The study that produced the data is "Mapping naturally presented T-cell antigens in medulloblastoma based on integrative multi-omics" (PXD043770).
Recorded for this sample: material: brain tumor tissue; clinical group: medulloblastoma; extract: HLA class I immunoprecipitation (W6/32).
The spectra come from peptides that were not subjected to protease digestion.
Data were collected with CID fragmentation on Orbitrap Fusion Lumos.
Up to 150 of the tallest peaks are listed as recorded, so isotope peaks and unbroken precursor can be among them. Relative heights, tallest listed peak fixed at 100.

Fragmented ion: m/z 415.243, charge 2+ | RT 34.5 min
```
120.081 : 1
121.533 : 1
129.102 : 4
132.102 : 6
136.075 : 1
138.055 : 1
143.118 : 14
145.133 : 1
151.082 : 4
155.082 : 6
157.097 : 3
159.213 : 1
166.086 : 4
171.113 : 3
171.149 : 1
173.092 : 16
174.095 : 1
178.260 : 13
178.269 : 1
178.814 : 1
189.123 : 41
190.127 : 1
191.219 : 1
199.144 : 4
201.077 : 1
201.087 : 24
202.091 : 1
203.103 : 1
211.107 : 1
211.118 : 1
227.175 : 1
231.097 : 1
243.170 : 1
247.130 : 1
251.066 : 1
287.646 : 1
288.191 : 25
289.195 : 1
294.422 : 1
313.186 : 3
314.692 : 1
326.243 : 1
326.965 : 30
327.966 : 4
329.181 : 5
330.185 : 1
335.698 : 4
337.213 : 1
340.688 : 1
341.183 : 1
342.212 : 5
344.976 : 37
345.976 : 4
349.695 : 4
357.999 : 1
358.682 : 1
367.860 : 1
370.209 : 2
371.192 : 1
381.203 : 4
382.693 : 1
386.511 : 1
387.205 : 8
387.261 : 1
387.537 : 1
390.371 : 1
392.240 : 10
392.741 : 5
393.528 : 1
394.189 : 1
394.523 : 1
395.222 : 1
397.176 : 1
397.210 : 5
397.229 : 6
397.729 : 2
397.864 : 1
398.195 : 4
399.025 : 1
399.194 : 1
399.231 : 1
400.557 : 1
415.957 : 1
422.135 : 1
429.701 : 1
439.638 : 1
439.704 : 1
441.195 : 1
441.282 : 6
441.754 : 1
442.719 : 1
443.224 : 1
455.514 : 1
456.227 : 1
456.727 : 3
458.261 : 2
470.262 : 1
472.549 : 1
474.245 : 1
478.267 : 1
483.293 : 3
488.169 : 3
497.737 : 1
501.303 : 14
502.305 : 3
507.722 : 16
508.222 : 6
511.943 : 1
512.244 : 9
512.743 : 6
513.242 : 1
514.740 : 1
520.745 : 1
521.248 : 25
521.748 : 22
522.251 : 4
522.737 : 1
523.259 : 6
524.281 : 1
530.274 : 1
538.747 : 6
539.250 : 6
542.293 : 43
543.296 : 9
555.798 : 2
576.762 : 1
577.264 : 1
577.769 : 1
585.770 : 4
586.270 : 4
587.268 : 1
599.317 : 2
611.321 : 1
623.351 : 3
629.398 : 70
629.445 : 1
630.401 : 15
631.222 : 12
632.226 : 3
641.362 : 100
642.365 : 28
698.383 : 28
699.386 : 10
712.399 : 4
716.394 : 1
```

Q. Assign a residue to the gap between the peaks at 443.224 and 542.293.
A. A residue mass of 99.068, that of valine (V), matches the observed gap of 99.069.

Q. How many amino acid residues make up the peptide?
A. Residue count: 9.

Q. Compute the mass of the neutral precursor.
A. Applying (m/z − 1.00728) × 2 yields 828.471 Da.

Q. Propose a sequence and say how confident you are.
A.
1) AEKGGVVGI: 99%

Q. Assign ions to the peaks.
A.
- 132.10: y1+
- 189.12: y2+
- 288.19: y3+
- 387.26: y4+
- 501.30: y6+
- 629.40: y7+
- 201.09: b2+
- 329.18: b3+
- 443.22: b5+
- 542.29: b6+
- 641.36: b7+
- 698.38: b8+
- 349.70: b8++
- 171.11: y2-H2O+
- 524.28: b6-H2O+
- 623.35: b7-H2O+
- 340.69: b8-H2O++
- 341.18: b8-NH3++
- 173.09: a2+
- 129.10: int. GV-CO
- 157.10: int. GV
- 171.15: int. VV-CO
- 199.14: int. VV
- 313.19: int. GGVV
- 342.21: int. KGGV
- 174.10: a2+ isotope
- 190.13: y2+ isotope
- 202.09: b2+ isotope
- 289.20: y3+ isotope
- 330.19: b3+ isotope
- 502.31: y6+ isotope
- 543.30: b6+ isotope
- 630.40: y7+ isotope
- 642.37: b7+ isotope
- 699.39: b8+ isotope

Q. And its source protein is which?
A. P2X purinoceptor 1 (P2RX1, P51575), residues 247 to 255.

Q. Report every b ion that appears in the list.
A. b2, b3, b5, b6, b7 and b8.

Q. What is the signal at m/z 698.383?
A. The peak at m/z 698.383 comes from b8+, that is, the first 8 residues (AEKGGVVG), charge 1+.